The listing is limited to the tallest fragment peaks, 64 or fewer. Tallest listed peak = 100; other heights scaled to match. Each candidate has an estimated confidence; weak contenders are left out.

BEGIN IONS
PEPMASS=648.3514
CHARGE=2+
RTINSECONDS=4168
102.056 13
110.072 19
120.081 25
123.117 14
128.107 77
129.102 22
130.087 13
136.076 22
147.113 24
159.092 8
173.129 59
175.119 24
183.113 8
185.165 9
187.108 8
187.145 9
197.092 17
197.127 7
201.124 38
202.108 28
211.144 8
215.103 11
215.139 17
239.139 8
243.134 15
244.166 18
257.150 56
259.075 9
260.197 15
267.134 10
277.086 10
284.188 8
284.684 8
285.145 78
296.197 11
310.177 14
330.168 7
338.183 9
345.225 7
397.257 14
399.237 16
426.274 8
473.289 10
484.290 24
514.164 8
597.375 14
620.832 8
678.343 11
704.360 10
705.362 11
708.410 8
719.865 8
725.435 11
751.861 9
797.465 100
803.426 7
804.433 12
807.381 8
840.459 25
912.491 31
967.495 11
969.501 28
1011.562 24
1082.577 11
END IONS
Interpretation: [Acetyl]-LEVDPNIQAVR (confidence 70%)
Identified fragments: 102.056 is imm E | 128.107 is a1 | 175.119 is y1 | 257.150 is a2 | 267.134 is b2-18 | 285.145 is b2 | 345.225 is y3 | 399.237 is y7^2 | 473.289 is y4 | 797.465 is y7 | 912.491 is y8 | 1011.562 is y9

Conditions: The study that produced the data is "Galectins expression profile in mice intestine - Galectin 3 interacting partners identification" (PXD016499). The material is from Mus musculus. Conditions of this sample: strain: C57BL/6; material: jejunum enterocytes. Enzyme: trypsin. Acquired with HCD fragmentation.